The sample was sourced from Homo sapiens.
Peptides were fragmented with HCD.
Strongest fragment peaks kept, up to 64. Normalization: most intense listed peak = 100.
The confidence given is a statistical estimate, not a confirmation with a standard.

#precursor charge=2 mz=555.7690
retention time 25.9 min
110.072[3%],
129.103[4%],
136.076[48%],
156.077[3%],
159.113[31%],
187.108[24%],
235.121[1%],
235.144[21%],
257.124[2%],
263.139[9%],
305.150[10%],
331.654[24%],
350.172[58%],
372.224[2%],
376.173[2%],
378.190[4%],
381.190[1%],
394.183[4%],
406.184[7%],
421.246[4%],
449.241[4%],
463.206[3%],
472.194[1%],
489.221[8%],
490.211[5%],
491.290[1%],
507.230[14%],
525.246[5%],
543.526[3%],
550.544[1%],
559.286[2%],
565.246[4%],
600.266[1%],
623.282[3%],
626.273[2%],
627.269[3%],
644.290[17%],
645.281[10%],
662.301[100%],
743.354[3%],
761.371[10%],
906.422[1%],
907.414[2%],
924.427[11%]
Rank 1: SVYVPGNHTH [99%]
PTMs: none
Molecular formula: C49H71N15O15
Cleavages seen: 7 of 9
Source protein: Sec1 family domain-containing protein 2 (SCFD2, Q8WU76)
Protein positions: 559-568
Species: Homo sapiens
Explained peaks: 156.077 = y1+, 257.124 = y2+, 394.183 = y3+, 565.246 = y5+, 662.301 = y6+, 331.654 = y6++, 761.371 = y7+, 381.190 = y7++, 924.427 = y8+, 187.108 = b2+, 350.172 = b3+, 449.241 = b4+, 376.173 = y3-H2O+, 490.211 = y4-H2O+, 644.290 = y6-H2O+, 645.281 = y6-NH3+, 743.354 = y7-H2O+, 906.422 = y8-H2O+, 907.414 = y8-NH3+, 159.113 = a2+, 421.246 = a4+, 235.144 = int. VY-CO, 263.139 = int. VY, 406.184 = int. PGNH, 507.230 = int. PGNHT, 110.072 = imm H, 136.076 = imm Y